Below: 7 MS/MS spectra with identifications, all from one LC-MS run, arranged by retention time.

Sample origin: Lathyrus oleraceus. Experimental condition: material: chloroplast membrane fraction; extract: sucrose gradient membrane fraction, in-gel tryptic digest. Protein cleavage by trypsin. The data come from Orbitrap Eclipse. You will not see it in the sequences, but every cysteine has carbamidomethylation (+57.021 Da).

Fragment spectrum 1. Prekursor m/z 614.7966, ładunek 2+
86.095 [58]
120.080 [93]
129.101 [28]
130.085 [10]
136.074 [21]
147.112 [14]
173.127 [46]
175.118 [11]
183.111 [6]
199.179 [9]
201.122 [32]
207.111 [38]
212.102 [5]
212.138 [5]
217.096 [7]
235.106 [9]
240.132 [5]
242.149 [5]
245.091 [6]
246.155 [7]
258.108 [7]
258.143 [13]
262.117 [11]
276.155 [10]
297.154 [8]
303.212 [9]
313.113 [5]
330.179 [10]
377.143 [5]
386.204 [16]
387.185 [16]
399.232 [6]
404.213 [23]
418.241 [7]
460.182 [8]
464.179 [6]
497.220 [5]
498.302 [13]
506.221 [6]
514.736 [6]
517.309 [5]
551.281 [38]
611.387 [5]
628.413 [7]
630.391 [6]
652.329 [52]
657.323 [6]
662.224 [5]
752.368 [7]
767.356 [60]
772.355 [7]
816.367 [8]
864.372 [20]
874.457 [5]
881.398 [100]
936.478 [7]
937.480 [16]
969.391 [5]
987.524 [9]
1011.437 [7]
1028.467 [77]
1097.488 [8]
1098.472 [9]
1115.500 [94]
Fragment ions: [(147.112, "y1+ +K"), (276.155, "y2+ +E"), (404.213, "y3+ +Q"), (551.281, "y4+ +F"), (652.329, "y5+ +T"), (767.356, "y6+ +D"), (881.398, "y7+ +N"), (1028.467, "y8+ +F"), (514.736, "y8++"), (1115.500, "y9+ +S"), (201.122, "b2+ +IS"), (129.101, "y1-H2O+"), (130.085, "y1-NH3+"), (258.143, "y2-H2O+"), (386.204, "y3-H2O+"), (387.185, "y3-NH3+"), (864.372, "y7-NH3+"), (1011.437, "y8-NH3+"), (506.221, "y8-NH3++"), (1097.488, "y9-H2O+"), (1098.472, "y9-NH3+"), (183.111, "b2-H2O+"), (330.179, "b3-H2O+"), (173.127, "a2+"), (207.111, "internal-SF-CO"), (217.096, "internal-SF-H2O"), (235.106, "internal-SF"), (258.108, "internal-QE"), (262.117, "internal-FN"), (377.143, "internal-FND"), (464.179, "internal-SFND"), (86.095, "Imm-L/I"), (120.080, "Imm-F")]
Putative peptide: ISFNDTFQEK - 99%
Chemical formula: C55H81N13O19
Calculated monoisotopic mass: 1227.5772 Da
Neutral mass: 1227.579 Da
Stretches of unproven order: none

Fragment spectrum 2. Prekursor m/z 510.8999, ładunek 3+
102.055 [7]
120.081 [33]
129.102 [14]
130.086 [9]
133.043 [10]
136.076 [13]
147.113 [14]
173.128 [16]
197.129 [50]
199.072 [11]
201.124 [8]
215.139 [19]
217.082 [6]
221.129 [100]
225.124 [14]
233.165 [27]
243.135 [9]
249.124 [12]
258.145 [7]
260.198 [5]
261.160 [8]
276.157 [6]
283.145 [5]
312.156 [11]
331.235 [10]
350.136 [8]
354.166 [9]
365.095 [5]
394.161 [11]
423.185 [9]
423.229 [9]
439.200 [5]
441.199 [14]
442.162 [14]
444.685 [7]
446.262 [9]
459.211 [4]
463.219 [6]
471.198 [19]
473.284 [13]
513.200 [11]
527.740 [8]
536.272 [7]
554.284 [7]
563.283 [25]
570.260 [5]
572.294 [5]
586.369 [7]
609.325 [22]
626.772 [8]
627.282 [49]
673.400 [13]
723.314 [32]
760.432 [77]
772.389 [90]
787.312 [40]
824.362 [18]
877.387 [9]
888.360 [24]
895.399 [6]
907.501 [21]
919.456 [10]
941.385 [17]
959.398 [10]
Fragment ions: [(147.113, "y1+ +K"), (276.157, "y2+ +E"), (423.229, "y3+ +F"), (570.260, "y4+ +M(ox)"), (627.282, "y5+ +G"), (787.312, "y6+ +C"), (394.161, "y6++"), (888.360, "y7+ +T"), (444.685, "y7++"), (959.398, "y8+ +A"), (243.135, "b2+ +EL"), (459.211, "b4+ +ES"), (572.294, "b5+ +L"), (129.102, "y1-H2O+"), (130.086, "y1-NH3+"), (258.145, "y2-H2O+"), (563.283, "y5-CH4SO+"), (723.314, "y6-CH4SO+"), (824.362, "y7-CH4SO+"), (895.399, "y8-CH4SO+"), (941.385, "y8-H2O+"), (471.198, "y8-H2O++"), (527.740, "y9-H2O++"), (225.124, "b2-H2O+"), (354.166, "b3-H2O+"), (441.199, "b4-H2O+"), (554.284, "b5-H2O+"), (102.055, "a1+"), (215.139, "a2+"), (365.095, "internal-CGM(ox)"), (120.081, "Imm-F"), (133.043, "Imm-C(cam)")]
Putative peptide: ELESLATCGM(ox)FEK - 99%
Chemical formula: C64H103N15O24S2
Calculated monoisotopic mass: 1529.6742 Da
Neutral mass: 1529.678 Da
Stretches of unproven order: E1-L2, E3-S4
Looks chimeric with: TFYYDALK [z=2] - b2+ 249.124, y2+ 260.198, y3+ 331.235, y4+ 446.262, y5+ 609.325, y6+ 772.389, y7+ 919.456

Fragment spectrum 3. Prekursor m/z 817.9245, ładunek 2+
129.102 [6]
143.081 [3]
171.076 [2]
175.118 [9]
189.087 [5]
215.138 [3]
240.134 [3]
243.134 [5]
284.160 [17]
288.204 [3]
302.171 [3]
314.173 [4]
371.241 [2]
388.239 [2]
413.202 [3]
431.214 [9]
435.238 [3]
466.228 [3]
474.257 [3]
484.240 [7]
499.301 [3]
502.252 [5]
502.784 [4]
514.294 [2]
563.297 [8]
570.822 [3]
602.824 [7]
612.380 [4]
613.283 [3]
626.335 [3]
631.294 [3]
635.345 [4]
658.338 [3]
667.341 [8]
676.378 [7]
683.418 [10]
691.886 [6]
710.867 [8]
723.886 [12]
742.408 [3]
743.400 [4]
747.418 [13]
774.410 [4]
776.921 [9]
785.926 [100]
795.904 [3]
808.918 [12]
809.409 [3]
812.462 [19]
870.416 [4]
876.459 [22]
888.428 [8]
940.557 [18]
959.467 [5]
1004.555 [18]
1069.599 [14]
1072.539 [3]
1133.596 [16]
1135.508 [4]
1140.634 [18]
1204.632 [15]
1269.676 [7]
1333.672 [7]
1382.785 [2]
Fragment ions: [(175.118, "y1+ +R"), (288.204, "y2+ +L"), (435.238, "y3+ +M(ox)"), (563.297, "y4+ +Q"), (676.378, "y5+ +L"), (747.418, "y6+ +A"), (876.459, "y7+ +E"), (1004.555, "y8+ +K"), (502.784, "y8++"), (1133.596, "y9+ +E"), (1204.632, "y10+ +A"), (602.824, "y10++"), (1333.672, "y11+ +E"), (667.341, "y11++"), (723.886, "y12++ +L"), (774.410, "y13++ +T"), (189.087, "b2+ +ST"), (302.171, "b3+ +L"), (431.214, "b4+ +E"), (502.252, "b5+ +A"), (631.294, "b6+ +E"), (888.428, "b8+ +KE"), (959.467, "b9+ +A"), (1072.539, "b10+ +L"), (371.241, "y3-CH4SO+"), (499.301, "y4-CH4SO+"), (612.380, "y5-CH4SO+"), (683.418, "y6-CH4SO+"), (812.462, "y7-CH4SO+"), (940.557, "y8-CH4SO+"), (1069.599, "y9-CH4SO+"), (1140.634, "y10-CH4SO+"), (570.822, "y10-CH4SO++"), (1269.676, "y11-CH4SO+"), (635.345, "y11-CH4SO++"), (658.338, "y11-H2O++"), (691.886, "y12-CH4SO++"), (742.408, "y13-CH4SO++"), (171.076, "b2-H2O+"), (284.160, "b3-H2O+"), (413.202, "b4-H2O+"), (484.240, "b5-H2O+"), (613.283, "b6-H2O+"), (870.416, "b8-H2O+"), (474.257, "a5+"), (785.926, "precursor-CH4SO++"), (808.918, "precursor-H2O++"), (809.409, "precursor-NH3++"), (215.138, "internal-TL"), (243.134, "internal-LE"), (314.173, "internal-LEA")]
Putative peptide: STLEAEKEALQM(ox)LR - 99%
Chemical formula: C68H119N19O25S
Calculated monoisotopic mass: 1633.8345 Da
Neutral mass: 1633.834 Da
Stretches of unproven order: none

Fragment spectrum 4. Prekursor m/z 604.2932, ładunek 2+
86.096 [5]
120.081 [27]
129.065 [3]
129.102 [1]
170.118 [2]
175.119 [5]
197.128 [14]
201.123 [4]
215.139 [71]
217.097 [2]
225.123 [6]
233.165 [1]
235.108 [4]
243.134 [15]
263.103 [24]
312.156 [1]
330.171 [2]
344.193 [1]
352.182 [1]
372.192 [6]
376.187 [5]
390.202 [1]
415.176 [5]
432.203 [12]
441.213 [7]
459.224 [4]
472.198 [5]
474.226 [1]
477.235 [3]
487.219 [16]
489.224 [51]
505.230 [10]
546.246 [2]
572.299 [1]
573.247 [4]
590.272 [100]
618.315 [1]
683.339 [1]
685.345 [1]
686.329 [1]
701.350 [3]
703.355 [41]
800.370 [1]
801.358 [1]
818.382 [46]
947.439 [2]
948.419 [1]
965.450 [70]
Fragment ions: [(175.119, "y1+ +R"), (432.203, "y3+ +PC"), (489.224, "y4+ +G"), (590.272, "y5+ +T"), (703.355, "y6+ +I"), (352.182, "y6++"), (818.382, "y7+ +D"), (965.450, "y8+ +F"), (243.134, "b2+ +EI"), (390.202, "b3+ +F"), (505.230, "b4+ +D"), (618.315, "b5+ +I"), (415.176, "y3-NH3+"), (472.198, "y4-NH3+"), (573.247, "y5-NH3+"), (685.345, "y6-H2O+"), (686.329, "y6-NH3+"), (800.370, "y7-H2O+"), (801.358, "y7-NH3+"), (947.439, "y8-H2O+"), (948.419, "y8-NH3+"), (474.226, "y8-H2O++"), (225.123, "b2-H2O+"), (372.192, "b3-H2O+"), (487.219, "b4-H2O+"), (701.350, "b6-H2O+"), (215.139, "a2+"), (477.235, "a4+"), (235.108, "internal-FD-CO"), (263.103, "internal-FD"), (376.187, "internal-IFD"), (86.096, "Imm-L/I"), (120.081, "Imm-F")]
Putative peptide: EIFDITGPCR - 99%
Chemical formula: C52H82N14O17S
Calculated monoisotopic mass: 1206.5703 Da
Neutral mass: 1206.572 Da
Stretches of unproven order: E1-I2, P8-C9

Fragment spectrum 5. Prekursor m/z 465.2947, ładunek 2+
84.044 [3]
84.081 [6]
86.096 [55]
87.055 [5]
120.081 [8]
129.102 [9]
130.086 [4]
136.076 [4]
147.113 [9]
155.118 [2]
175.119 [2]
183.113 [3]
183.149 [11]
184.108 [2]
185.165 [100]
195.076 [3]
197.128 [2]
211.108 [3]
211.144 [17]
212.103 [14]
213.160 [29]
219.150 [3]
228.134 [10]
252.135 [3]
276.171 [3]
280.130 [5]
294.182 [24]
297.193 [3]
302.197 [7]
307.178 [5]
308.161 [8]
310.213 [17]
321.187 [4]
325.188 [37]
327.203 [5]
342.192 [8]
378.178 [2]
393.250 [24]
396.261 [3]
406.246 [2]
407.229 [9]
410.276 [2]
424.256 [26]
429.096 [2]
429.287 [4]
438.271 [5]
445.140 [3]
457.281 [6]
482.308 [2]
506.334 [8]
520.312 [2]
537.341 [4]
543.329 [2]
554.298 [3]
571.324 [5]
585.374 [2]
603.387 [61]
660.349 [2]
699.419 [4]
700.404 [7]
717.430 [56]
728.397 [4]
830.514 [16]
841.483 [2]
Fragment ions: [(147.113, "y1+ +K"), (294.182, "y2+ +F"), (393.250, "y3+ +V"), (506.334, "y4+ +L"), (603.387, "y5+ +P"), (302.197, "y5++"), (717.430, "y6+ +N"), (830.514, "y7+ +L"), (213.160, "b2+ +VL"), (327.203, "b3+ +N"), (424.256, "b4+ +P"), (537.341, "b5+ +L"), (129.102, "y1-H2O+"), (130.086, "y1-NH3+"), (276.171, "y2-H2O+"), (700.404, "y6-NH3+"), (406.246, "b4-H2O+"), (407.229, "b4-NH3+"), (520.312, "b5-NH3+"), (185.165, "a2+"), (396.261, "a4+"), (183.149, "internal-PL-CO"), (184.108, "internal-NP-CO"), (211.144, "internal-PL"), (212.103, "internal-NP"), (228.134, "internal-LN"), (310.213, "internal-PLV"), (325.188, "internal-LNP"), (438.271, "internal-LNPL"), (457.281, "internal-PLVF"), (84.081, "Imm-K-NH3"), (86.096, "Imm-L/I"), (87.055, "Imm-N"), (120.081, "Imm-F")]
Putative peptide: VLNPLVFK - 99%
Chemical formula: C46H76N10O10
Calculated monoisotopic mass: 928.5746 Da
Neutral mass: 928.575 Da
Stretches of unproven order: none

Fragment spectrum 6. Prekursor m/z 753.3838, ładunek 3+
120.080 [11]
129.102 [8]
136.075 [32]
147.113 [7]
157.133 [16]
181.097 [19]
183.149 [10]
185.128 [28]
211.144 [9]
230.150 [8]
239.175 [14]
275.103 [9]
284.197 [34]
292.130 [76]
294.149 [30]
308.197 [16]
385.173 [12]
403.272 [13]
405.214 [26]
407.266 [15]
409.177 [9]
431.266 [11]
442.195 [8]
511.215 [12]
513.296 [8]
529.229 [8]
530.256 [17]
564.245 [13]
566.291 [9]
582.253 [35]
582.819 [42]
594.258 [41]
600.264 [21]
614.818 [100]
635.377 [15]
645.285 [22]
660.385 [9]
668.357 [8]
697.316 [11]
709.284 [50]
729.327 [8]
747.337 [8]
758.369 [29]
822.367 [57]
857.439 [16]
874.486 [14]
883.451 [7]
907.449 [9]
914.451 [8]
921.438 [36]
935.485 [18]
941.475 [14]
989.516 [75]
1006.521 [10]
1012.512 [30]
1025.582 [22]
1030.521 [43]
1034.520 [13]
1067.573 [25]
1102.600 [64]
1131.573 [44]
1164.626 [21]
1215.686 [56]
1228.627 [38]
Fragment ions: [(147.113, "y1+ +K"), (294.149, "y2+ +M(ox)"), (409.177, "y3+ +D"), (594.258, "y5+ +GQ"), (709.284, "y6+ +D"), (822.367, "y7+ +L"), (921.438, "y8+ +V"), (1034.520, "y9+ +L"), (1131.573, "y10+ +P"), (566.291, "y10++"), (1228.627, "y11+ +P"), (614.818, "y11++"), (914.451, "y18++"), (185.128, "b2+ +IA"), (284.197, "b3+ +V"), (431.266, "b4+ +F"), (1030.521, "b11+"), (129.102, "y1-H2O+"), (230.150, "y2-CH4SO+"), (530.256, "y5-CH4SO+"), (645.285, "y6-CH4SO+"), (758.369, "y7-CH4SO+"), (857.439, "y8-CH4SO+"), (1067.573, "y10-CH4SO+"), (1164.626, "y11-CH4SO+"), (582.819, "y11-CH4SO++"), (941.475, "b10-H2O+"), (1012.512, "b11-H2O+"), (157.133, "a2+"), (403.272, "a4+"), (183.149, "internal-PL-CO"), (211.144, "internal-PL"), (308.197, "internal-PPL"), (385.173, "internal-PGTE"), (407.266, "internal-PPLV"), (442.195, "internal-PGTEG"), (529.229, "internal-PGTEGS"), (635.377, "internal-PPLVLD"), (120.080, "Imm-F")]
Putative peptide: IAVFPGTEGSAPPLVLDGQDM(ox)K - 99%
Chemical formula: C100H160N24O33S
Calculated monoisotopic mass: 2257.1300 Da
Neutral mass: 2257.130 Da
Stretches of unproven order: I1-A2, P5-A11, G18-Q19

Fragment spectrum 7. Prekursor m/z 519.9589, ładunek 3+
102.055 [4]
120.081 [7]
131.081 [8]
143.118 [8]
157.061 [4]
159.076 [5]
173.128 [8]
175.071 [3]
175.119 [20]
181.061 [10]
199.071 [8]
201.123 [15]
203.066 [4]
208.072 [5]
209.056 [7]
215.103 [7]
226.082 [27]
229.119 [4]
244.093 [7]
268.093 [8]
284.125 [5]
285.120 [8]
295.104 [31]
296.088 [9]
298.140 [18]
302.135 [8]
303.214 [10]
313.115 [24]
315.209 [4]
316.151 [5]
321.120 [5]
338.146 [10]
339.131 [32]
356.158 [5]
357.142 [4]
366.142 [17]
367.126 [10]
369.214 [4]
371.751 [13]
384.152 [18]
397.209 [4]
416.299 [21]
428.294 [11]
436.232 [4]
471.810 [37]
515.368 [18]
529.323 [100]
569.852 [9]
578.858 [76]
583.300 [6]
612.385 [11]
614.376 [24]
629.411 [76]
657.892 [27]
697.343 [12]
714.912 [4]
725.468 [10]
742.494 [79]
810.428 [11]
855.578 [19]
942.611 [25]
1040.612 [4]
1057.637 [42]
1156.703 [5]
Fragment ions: [(175.119, "y1+ +R"), (303.214, "y2+ +K"), (416.299, "y3+ +L"), (515.368, "y4+ +V"), (629.411, "y5+ +N"), (315.209, "y5++"), (742.494, "y6+ +L"), (371.751, "y6++"), (855.578, "y7+ +L"), (428.294, "y7++"), (942.611, "y8+ +S"), (471.810, "y8++"), (1057.637, "y9+ +D"), (529.323, "y9++"), (1156.703, "y10+ +V"), (578.858, "y10++"), (614.376, "y11++ +A"), (657.892, "y12++ +S"), (714.912, "y13++ +N"), (244.093, "b2+ +EN"), (612.385, "y5-NH3+"), (725.468, "y6-NH3+"), (1040.612, "y9-NH3+"), (569.852, "y10-H2O++"), (226.082, "b2-H2O+"), (313.115, "b3-H2O+"), (384.152, "b4-H2O+"), (102.055, "a1+"), (131.081, "internal-SA-CO"), (159.076, "internal-SA"), (173.128, "internal-SL-CO"), (175.071, "internal-DS-CO"), (201.123, "internal-SL"), (203.066, "internal-DS"), (215.103, "internal-VD"), (284.125, "internal-VDS-H2O"), (298.140, "internal-DSL-H2O"), (302.135, "internal-VDS"), (316.151, "internal-DSL")]
Putative peptide: ENSAVDSLLNVLKR - 99%
Chemical formula: C66H116N20O23
Calculated monoisotopic mass: 1556.8522 Da
Neutral mass: 1556.855 Da
Stretches of unproven order: none